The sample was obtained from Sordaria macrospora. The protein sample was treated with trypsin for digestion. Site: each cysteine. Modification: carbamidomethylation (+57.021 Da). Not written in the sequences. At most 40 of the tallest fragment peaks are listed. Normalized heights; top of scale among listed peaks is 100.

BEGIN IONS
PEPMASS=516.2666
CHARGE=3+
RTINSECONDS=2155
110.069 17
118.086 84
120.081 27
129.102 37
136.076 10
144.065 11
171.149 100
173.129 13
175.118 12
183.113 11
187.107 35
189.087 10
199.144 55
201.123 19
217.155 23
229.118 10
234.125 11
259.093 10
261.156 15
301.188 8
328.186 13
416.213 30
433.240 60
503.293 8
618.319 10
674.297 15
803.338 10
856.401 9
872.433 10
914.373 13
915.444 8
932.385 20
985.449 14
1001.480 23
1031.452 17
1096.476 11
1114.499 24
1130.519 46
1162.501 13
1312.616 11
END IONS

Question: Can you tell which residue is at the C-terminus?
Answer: Residue: valine (V).

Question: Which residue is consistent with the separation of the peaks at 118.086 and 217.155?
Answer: Gap of 99.069 observed, consistent with residue mass 99.068 for valine (V).

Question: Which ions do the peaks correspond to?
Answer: 118.086 -> y1 | 217.155 -> y2 | 199.144 -> b2 | 328.186 -> b3 | 872.433 -> b8 | 1001.480 -> b9 | 1130.519 -> b10 | 1312.616 -> b12-H2O | 171.149 -> a2 | 173.129 -> internal VT-CO | 183.113 -> internal VT-H2O | 201.123 -> internal VT | 229.118 -> internal VE | 259.093 -> internal EE | 416.213 -> internal SEKA

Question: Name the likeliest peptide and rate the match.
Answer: VVEESEKAEEVTVV, probability 99%

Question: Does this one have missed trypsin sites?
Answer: 1 missed, following K7.